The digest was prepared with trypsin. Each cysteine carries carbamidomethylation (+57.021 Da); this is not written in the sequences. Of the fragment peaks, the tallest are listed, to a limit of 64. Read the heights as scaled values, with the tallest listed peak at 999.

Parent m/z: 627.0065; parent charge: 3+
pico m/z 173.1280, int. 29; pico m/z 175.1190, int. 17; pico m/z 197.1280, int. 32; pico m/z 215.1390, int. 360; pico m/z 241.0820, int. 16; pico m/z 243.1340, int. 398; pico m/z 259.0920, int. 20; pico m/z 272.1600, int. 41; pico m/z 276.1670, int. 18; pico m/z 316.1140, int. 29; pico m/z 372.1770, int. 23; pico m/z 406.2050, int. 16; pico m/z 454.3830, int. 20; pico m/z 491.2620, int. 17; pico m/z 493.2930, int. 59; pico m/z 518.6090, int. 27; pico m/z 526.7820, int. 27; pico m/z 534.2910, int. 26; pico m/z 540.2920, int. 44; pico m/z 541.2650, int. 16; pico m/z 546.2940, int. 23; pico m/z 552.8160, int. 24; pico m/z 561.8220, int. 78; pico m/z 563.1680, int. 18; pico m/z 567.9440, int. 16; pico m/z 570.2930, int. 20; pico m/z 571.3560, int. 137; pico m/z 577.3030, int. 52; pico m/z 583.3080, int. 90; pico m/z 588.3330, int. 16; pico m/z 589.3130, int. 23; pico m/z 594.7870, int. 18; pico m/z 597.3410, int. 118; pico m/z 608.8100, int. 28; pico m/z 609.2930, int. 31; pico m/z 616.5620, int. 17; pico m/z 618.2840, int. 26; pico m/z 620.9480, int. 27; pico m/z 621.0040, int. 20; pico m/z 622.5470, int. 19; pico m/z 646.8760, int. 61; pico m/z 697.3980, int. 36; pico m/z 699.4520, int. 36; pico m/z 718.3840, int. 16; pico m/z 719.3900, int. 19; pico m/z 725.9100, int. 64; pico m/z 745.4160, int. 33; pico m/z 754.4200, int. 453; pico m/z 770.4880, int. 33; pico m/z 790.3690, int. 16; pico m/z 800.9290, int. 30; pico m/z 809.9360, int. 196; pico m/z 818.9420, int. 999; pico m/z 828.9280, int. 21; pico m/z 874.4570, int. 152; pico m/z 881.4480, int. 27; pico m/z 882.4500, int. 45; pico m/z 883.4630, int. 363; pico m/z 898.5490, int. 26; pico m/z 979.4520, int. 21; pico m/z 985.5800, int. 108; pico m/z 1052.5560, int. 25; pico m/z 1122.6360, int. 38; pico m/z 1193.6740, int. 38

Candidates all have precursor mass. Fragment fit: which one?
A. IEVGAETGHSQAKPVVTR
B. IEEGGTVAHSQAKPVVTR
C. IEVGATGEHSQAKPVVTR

B, IEEGGTVAHSQAKPVVTR. For the b and y ions, the match counts are 13 for A, 20 for B and 13 for C.

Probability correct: 99%
Annotated peaks: y1 = 175.12; PV internal = 197.13; a2 = 215.14; EE-H2O internal = 241.08; b2 = 243.13; EE internal = 259.09; TVA internal = 272.16; y2 = 276.17; EEG internal = 316.11; b3 = 372.18; y9 2+ = 493.29; y16 3+ = 546.29; y10-H2O 2+ = 552.82; y10 2+ = 561.82; y5 = 571.36; y11-H2O 2+ = 588.33; y17 3+ = 589.31; y11 2+ = 597.34; p-H2O 3+ = 621.00; y12 2+ = 646.88; y13 2+ = 697.40; y6 = 699.45; y14 2+ = 725.91; y15-H2O 2+ = 745.42; y15 2+ = 754.42; y7 = 770.49; y16-H2O 2+ = 809.94; y16 2+ = 818.94; y17-H2O 2+ = 874.46; y17 2+ = 883.46; y8 = 898.55; y9 = 985.58; y10 = 1122.64; y11 = 1193.67